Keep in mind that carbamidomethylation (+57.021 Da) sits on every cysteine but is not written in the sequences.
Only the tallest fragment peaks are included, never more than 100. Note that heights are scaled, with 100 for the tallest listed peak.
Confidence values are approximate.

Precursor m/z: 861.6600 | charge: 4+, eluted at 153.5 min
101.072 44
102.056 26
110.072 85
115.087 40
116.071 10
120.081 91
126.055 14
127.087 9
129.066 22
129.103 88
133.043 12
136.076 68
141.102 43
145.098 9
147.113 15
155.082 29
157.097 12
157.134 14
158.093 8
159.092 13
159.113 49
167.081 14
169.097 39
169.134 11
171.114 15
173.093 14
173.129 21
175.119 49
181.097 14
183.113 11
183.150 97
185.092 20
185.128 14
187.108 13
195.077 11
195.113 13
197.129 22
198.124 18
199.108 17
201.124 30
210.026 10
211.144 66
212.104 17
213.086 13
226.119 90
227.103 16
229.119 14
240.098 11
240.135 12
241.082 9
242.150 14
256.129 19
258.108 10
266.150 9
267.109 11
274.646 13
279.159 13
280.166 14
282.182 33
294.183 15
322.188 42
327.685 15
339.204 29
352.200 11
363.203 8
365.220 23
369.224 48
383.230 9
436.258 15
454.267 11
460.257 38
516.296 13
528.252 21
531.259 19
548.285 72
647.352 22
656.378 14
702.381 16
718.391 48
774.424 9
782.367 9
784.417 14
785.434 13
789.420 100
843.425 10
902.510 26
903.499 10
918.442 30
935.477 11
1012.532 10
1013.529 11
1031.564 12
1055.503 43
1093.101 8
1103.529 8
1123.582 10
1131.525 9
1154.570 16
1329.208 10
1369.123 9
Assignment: LSPAPQ[Deamidated]LGPSSDAHTSYYSESLVHESWFPPR
ID confidence: 75%
Runners-up: LSPAPQLGPSSDAHTSYYSESLVHESWFPPR as its M+1 isotope [15%]
Protein: SUN domain-containing protein 2 (SUN2, Q9UH99)
Protein's organism: Homo sapiens
Observed mass: 3442.611 Da
Fragment matches (first sequence): 102.056 imm E, 110.072 imm H, 120.081 imm F, 136.076 imm Y, 158.093 y1-NH3, 159.092 imm W, 173.129 a2, 175.119 y1, 183.113 b2-H2O, 201.124 b2, 256.129 int(SPA), 266.150 int(PAP), 280.166 b3-H2O, 352.200 y3-NH3, 369.224 y3, 516.296 y4, 528.252 y8++, 702.381 y5, 789.420 y6, 918.442 y7, 1055.503 y8, 1154.570 y9

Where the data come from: Sample species: Homo sapiens. Experimental condition: material: peripheral blood mononuclear cells; treatment: untreated control; extract: nuclear proteins; method: Q Exactive LC-MS/MS. Protein digestion was performed with trypsin. Fragmentation | HCD.